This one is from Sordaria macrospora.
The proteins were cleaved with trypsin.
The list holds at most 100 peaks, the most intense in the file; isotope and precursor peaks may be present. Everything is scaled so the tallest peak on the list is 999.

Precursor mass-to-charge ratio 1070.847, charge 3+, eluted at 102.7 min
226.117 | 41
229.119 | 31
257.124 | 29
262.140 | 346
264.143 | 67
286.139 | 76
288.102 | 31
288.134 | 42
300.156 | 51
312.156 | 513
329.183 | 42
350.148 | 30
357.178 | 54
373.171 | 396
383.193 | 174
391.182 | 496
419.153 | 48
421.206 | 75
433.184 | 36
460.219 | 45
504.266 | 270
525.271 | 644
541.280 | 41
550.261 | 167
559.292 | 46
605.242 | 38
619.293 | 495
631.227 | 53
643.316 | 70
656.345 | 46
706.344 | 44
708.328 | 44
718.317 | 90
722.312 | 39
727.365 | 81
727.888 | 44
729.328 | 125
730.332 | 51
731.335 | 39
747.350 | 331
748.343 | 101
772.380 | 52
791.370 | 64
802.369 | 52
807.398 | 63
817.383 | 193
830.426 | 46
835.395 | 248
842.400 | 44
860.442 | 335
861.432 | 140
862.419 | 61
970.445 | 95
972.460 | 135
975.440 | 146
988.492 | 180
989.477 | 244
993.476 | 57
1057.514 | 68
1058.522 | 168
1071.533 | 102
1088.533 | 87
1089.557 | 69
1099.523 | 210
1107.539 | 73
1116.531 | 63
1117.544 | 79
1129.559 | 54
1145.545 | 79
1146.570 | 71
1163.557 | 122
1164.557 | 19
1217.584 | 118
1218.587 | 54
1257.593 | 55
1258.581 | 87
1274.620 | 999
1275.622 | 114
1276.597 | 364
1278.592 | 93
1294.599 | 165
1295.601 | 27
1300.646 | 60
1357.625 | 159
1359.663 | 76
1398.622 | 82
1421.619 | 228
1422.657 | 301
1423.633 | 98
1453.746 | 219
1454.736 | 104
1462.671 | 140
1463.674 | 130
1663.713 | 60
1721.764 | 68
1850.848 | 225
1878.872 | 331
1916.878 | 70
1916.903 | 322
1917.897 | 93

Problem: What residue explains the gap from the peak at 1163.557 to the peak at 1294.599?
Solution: The step is 131.042; methionine (M) has residue mass 131.040 and matches it.

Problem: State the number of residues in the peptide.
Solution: 29 residues.

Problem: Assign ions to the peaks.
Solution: 229.119 DI internal | 257.124 QQ internal | 262.140 y2 | 286.139 b3 | 288.134 TW internal | 300.156 DAL internal | 312.156 PVD internal | 329.183 GTLG internal | 357.178 LQD internal | 373.171 y3-H2O | 383.193 PVDA internal | 391.182 y3 | 504.266 y4 | 550.261 b5 | 619.293 y5 | 718.317 b6-H2O | 729.328 y6-H2O | 730.332 y6-H2O M+1 | 731.335 y6-H2O M+2 | 747.350 y6 | 807.398 a7 | 817.383 b7-H2O | 835.395 b7 | 860.442 y7 | 975.440 b9-H2O | 988.492 y8 | 993.476 b9 | 1088.533 b10-H2O | 1099.523 y9-NH3 | 1116.531 y9 | 1117.544 y9 M+1 | 1145.545 b11-H2O | 1163.557 b11 | 1164.557 b11 M+1 | 1217.584 y10 | 1218.587 y10 M+1 | 1257.593 y11-NH3 | 1274.620 y11 | 1275.622 y11 M+1 | 1276.597 b12-H2O | 1294.599 b12 | 1295.601 b12 M+1 | 1916.903 y17 | 1917.897 y17 M+1

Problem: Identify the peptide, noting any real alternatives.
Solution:
- LGDYTWVGTLGMPVDALM[+15.9949]GTQQLQDIEDK (very high, 98%)

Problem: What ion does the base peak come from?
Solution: That peak, m/z 1274.620, is y11: the last 11 residues (GTQQLQDIEDK), charge 1+.

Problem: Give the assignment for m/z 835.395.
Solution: Ion: b7. m/z: 835.395. Corresponds to the first 7 residues (LGDYTWV), charge 1+.

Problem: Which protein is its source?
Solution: Uncharacterized protein (SMACR_01474, A0A8S8ZUC3), residues 187 to 215.